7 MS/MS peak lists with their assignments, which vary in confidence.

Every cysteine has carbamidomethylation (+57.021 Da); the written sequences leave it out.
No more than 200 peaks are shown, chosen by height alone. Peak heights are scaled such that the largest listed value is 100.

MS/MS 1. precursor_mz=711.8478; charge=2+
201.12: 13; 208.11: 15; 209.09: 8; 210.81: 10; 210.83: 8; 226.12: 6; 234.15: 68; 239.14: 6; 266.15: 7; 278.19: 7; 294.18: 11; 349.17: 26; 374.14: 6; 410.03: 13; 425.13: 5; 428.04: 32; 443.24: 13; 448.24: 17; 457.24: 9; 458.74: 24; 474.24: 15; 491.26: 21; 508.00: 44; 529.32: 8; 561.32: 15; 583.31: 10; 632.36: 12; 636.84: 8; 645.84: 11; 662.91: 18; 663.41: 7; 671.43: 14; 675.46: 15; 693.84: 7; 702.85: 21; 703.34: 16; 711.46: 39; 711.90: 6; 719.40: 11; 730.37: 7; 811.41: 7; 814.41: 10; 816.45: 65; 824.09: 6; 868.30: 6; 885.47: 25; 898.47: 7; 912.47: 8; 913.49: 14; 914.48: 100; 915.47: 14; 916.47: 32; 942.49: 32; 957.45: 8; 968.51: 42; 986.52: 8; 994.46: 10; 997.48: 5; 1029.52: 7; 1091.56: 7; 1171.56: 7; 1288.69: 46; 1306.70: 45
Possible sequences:
  QPLTS(ph)PSALVDSK: 98%
Modifications: phosphorylation on S5; Chemical formula: C58H100N15O24P; Mass error: +0.5 ppm; Order taken from the database: Q1-P2, L3-S5, S12-K13
Peaks accounted for:
- b2-H2O, 208.11
- b2-NH3, 209.09
- b2, 226.12
- y2, 234.15
- y3, 349.17
- y9-H3PO4++, 443.24
- y4, 448.24
- y5, 561.32
- int. PSALVD, 583.31
- y6, 632.36
- precursor-H2O++, 702.85
- precursor-H2O++ M+1, 703.34
- y7, 719.40
- y8, 816.45
- y9-H3PO4, 885.47
- b9-H2O, 957.45
- y10-H3PO4, 986.52
- b11-H3PO4, 1091.56
- b11-H2O, 1171.56

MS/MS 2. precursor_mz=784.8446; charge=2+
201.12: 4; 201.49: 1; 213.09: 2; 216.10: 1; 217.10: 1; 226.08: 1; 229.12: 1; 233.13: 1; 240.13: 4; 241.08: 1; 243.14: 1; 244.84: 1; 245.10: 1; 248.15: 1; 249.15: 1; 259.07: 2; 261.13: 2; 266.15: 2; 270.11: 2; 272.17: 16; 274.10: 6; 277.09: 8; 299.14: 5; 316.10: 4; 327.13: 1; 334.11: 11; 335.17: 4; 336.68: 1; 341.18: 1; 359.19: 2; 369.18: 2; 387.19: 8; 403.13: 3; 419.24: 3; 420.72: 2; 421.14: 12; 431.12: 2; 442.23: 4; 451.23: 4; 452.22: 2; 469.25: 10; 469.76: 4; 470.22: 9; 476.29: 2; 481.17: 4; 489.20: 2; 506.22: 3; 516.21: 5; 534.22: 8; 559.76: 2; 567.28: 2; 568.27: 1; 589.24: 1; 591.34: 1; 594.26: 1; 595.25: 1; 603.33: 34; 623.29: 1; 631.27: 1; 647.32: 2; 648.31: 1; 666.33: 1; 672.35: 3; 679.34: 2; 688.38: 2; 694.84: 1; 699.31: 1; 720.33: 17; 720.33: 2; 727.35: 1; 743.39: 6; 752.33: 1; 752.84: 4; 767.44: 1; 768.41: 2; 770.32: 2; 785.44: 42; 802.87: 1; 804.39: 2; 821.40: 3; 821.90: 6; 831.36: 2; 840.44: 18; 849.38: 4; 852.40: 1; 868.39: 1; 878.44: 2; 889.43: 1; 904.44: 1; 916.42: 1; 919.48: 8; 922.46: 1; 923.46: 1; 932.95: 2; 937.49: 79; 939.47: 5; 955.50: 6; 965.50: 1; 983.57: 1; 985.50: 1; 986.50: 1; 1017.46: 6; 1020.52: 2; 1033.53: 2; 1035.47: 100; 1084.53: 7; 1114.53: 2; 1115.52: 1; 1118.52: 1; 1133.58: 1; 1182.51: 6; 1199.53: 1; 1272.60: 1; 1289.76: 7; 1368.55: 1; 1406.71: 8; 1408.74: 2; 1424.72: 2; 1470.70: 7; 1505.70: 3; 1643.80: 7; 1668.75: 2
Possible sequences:
  LSGEM(ox)PPAS(ph)PSFPR: 99%
Modifications: oxidation on M5 and phosphorylation on S9; Chemical formula: C65H102N17O24PS; Mass error: +0.3 ppm; Order taken from the database: L1-S2, G3-E4, P7-A8, P10-S11, P13-R14
Peaks accounted for:
- b2, 201.12
- b3-H2O, 240.13
- int. EM(ox)-H2O, 259.07
- y2, 272.17
- int. SGE, 274.10
- int. EM(ox), 277.09
- int. GEM(ox)-H2O, 316.10
- int. GEM(ox), 334.11
- a4, 359.19
- b4-H2O, 369.18
- b4, 387.19
- y3, 419.24
- y8-H3PO4++, 420.72
- int. SGEM(ox), 421.14
- y9-H3PO4++, 469.25
- b5-H2O, 516.21
- b5, 534.22
- b6-CH4SO, 567.28
- y5, 603.33
- b6, 631.27
- y6-H3PO4, 672.35
- y7-H3PO4, 743.39
- precursor-CH4SO++, 752.84
- y6, 770.32
- y8-H3PO4, 840.44
- b9-H3PO4, 868.39
- y9-H3PO4, 937.49
- y9-H2O, 1017.46
- y9, 1035.47
- y10-H3PO4, 1084.53
- y10, 1182.51
- b12-H3PO4, 1199.53
- y12, 1368.55

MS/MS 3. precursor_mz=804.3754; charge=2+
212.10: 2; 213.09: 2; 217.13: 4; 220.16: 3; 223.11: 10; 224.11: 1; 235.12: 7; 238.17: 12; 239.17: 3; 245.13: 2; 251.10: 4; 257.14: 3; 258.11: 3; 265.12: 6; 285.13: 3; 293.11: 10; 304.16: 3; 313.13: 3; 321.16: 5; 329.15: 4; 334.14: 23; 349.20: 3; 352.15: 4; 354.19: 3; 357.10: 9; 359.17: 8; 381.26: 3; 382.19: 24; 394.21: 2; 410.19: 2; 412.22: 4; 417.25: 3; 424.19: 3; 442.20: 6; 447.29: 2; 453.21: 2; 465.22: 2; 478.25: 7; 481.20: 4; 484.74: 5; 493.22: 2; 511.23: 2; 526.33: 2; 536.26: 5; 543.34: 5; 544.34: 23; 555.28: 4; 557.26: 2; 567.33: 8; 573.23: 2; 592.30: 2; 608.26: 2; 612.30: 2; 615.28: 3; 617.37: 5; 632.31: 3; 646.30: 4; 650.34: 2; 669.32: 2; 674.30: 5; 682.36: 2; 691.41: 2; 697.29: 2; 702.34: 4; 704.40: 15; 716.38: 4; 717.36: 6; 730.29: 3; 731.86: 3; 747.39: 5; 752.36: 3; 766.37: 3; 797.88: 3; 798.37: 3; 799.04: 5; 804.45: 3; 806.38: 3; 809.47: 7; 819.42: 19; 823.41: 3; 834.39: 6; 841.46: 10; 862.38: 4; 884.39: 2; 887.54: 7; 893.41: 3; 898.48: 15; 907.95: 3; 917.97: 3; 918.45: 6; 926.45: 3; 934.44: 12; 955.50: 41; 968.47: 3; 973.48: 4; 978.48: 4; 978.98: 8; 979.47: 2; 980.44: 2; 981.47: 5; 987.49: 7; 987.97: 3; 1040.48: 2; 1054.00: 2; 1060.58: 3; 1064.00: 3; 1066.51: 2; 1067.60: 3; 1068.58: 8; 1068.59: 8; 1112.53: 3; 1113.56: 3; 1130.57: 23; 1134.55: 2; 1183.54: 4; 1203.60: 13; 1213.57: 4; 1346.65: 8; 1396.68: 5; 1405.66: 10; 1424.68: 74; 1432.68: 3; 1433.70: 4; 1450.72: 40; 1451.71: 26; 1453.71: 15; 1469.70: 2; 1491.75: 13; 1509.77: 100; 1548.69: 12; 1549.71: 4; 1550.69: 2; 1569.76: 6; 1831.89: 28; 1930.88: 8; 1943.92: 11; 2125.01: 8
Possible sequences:
  LSGS(ph)DLGGHSSLLER: 55%
  LS(ph)GSDLGGHSSLLER: 35%
Peaks accounted for (top candidate):
- y2, 304.16
- y7-H2O++, 412.22
- y3, 417.25
- b5-H3PO4, 442.20
- y9++, 478.25
- b6-H3PO4, 555.28
- b7-H3PO4, 612.30
- y5, 617.37
- b8-H3PO4, 669.32
- y6, 704.40
- b9-H3PO4, 806.38
- y7, 841.46
- y8, 898.48
- y9, 955.50
- y10, 1068.58

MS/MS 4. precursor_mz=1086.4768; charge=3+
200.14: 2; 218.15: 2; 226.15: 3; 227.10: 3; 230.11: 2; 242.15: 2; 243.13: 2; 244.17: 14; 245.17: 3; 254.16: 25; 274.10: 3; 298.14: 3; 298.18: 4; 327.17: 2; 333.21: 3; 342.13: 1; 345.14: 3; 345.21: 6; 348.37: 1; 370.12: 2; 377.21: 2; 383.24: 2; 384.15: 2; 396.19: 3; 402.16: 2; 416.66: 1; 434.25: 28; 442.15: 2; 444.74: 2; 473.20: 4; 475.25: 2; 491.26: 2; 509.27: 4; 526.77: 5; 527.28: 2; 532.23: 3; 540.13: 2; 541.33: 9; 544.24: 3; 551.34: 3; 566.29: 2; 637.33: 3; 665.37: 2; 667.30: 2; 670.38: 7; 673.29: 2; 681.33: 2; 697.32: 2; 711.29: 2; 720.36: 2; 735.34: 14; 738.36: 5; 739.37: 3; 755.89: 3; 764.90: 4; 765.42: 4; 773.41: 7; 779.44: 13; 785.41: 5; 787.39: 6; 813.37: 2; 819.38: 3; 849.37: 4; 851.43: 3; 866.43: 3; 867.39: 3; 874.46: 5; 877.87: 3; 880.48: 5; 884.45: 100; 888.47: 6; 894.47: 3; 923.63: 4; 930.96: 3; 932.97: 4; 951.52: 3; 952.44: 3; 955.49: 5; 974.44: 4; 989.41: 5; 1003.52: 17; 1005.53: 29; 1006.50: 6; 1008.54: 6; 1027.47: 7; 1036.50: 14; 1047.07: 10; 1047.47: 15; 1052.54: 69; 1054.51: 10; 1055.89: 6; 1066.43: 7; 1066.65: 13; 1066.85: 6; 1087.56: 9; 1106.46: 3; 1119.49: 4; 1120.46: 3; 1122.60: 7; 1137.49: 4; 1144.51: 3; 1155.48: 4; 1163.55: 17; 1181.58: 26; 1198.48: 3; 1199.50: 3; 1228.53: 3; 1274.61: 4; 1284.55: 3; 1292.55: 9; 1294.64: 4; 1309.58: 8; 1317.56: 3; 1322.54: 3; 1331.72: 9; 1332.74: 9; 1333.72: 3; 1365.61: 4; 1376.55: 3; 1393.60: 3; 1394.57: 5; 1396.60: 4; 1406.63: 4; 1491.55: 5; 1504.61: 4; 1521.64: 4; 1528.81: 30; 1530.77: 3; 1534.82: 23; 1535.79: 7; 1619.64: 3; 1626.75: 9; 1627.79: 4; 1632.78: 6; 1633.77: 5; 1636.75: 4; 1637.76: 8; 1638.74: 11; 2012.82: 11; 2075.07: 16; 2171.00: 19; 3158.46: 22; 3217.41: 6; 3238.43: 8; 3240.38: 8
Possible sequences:
  GEGES(ph)PPVNGTDEAAGATGDAIEPAPPSQGAEAK: 85%
Modifications: phosphorylation on S5; Chemical formula: C131H206N37O58P; Mass error: +1.2 ppm; Order taken from the database: G1-S5, P6-A15, G16-I22, P27-Q29, G30-E32, A33-K34
Peaks accounted for:
- y2-H2O, 200.14
- y2, 218.15
- int. GAT, 230.11
- int. GTD, 274.10
- int. EPA, 298.14
- int. ATGD, 345.14
- b5-H3PO4, 442.15
- y5, 475.25
- y11++, 526.77
- b5, 540.13
- int. PPVNGT, 566.29
- b8-H3PO4, 735.34
- y8, 787.39
- b9-H3PO4, 849.37
- y9-H2O, 866.43
- y9, 884.45
- y10, 955.49
- y11, 1052.54
- y12, 1181.58
- b14-H3PO4, 1322.54
- b15, 1491.55
- b17-H3PO4, 1521.64

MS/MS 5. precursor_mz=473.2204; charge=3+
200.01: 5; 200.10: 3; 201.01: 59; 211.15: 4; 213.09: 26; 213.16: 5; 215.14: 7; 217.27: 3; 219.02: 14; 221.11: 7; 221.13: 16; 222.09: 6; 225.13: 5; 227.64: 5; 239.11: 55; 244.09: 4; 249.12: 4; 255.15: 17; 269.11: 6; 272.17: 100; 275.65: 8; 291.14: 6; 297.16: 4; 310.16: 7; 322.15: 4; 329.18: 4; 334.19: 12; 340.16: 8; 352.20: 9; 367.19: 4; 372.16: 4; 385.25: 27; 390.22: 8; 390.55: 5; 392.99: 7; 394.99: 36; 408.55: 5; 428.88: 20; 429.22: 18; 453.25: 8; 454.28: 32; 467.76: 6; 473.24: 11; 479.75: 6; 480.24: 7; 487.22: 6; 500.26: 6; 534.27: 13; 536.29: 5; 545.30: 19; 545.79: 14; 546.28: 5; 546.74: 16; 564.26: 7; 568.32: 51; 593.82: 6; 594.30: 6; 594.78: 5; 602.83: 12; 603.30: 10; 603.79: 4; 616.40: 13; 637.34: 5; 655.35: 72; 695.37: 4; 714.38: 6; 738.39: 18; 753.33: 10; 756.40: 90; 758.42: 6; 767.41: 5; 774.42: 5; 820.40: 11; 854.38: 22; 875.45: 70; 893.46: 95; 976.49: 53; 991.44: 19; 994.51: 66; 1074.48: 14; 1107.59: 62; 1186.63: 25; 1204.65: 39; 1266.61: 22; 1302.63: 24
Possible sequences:
  DPLTHTSNS(ph)LPR: 99%
Modifications: phosphorylation on S9; Chemical formula: C56H93N18O23P; Mass error: -0.3 ppm; Order taken from the database: S7-S9, P11-R12
Peaks accounted for:
- b2, 213.09
- int. LT, 215.14
- int. TH-H2O, 221.11
- y4-H3PO4++, 227.64
- int. TH, 239.11
- y2-NH3, 255.15
- y2, 272.17
- int. THT-H2O, 322.15
- int. LTH-H2O, 334.19
- int. THT, 340.16
- int. LTH, 352.20
- y3, 385.25
- int. LTHT, 453.25
- y4-H3PO4, 454.28
- y8-H2O++, 487.22
- y9++, 546.74
- y5-H3PO4, 568.32
- y10-NH3++, 594.78
- y11-H3PO4++, 602.83
- y10++, 603.30
- y6-H3PO4, 655.35
- y6, 753.33
- y7-H3PO4, 756.40
- y7, 854.38
- y8-H3PO4, 893.46
- y8, 991.44
- y9-H3PO4, 994.51
- y9-H2O, 1074.48
- y10-H3PO4, 1107.59
- y11-H3PO4, 1204.65
- y11, 1302.63

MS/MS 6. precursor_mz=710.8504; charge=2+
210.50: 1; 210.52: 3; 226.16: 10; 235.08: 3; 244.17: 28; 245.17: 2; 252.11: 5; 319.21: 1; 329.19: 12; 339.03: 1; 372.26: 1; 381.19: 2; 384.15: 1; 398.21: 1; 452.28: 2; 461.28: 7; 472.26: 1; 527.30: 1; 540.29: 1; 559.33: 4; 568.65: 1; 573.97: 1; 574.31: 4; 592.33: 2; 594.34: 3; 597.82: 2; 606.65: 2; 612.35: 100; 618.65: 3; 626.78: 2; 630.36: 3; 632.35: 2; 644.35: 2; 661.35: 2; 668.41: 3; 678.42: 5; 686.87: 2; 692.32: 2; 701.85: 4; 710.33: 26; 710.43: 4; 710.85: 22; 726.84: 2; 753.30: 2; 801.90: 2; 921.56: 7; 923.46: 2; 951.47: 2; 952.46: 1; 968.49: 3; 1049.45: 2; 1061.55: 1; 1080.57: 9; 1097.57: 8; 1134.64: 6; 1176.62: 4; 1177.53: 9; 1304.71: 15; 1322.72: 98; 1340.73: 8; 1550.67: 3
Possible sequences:
  STSGS(ph)PRPAGAKPK: 45%
  S(ph)TSGSPRPAGAKPK: 15%
  STS(ph)GSPRPAGAKPK: 15%
  ST(ph)SGSPRPAGAKPK: 10%
Peaks accounted for (top candidate):
- y2-H2O, 226.16
- y2, 244.17
- y2 M+1, 245.17
- y3, 372.26
- y9++, 461.28
- b12-H3PO4++, 540.29
- y7, 668.41
- precursor-H2O++, 701.85
- precursor++, 710.85
- b7, 753.30
- y9, 921.56
- b11-H3PO4, 951.47
- b11, 1049.45
- y12-H3PO4, 1134.64
- b13-H3PO4, 1176.62
- b12, 1177.53

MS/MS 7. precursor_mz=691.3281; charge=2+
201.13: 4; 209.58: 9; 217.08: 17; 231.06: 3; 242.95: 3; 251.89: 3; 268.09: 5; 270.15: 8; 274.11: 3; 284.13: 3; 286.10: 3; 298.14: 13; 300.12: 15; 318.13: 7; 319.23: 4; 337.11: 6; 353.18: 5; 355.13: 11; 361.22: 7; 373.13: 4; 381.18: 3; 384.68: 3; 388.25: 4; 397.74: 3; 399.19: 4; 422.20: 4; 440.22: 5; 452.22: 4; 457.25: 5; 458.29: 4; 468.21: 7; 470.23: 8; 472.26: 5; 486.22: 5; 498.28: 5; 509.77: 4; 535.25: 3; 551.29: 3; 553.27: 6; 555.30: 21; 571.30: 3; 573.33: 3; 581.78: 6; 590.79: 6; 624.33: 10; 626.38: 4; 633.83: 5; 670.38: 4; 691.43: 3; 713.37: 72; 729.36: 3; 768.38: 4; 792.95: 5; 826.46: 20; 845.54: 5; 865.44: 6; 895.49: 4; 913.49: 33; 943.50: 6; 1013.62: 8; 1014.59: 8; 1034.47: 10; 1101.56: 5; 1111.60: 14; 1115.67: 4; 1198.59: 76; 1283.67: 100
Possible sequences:
  LS(ph)STSLASGHSVR: 90%
  LSS(ph)TSLASGHSVR: 5%
Modifications: phosphorylation on S2; Chemical formula: C53H93N18O23P; Mass error: +1.3 ppm; Order taken from the database: L1-S2, S3-T4, A7-S8, S11-R13
Peaks accounted for (top candidate):
- b3-H3PO4, 270.15
- y3, 361.22
- y9++, 457.25
- y4, 498.28
- y11++, 551.29
- y5, 555.30
- b6-H3PO4, 571.30
- y6-H2O, 624.33
- y7, 713.37
- y8, 826.46
- y9-H2O, 895.49
- y9, 913.49
- y11, 1101.56

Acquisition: This sample is of Homo sapiens origin. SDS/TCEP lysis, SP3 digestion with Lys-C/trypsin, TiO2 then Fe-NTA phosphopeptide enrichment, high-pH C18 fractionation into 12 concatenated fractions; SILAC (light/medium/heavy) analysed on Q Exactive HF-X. Digest: trypsin. The spectra were recorded on Q Exactive HF-X. Peaks come from MaxQuant's processed lists, in which most multiply charged fragments are given as 1+.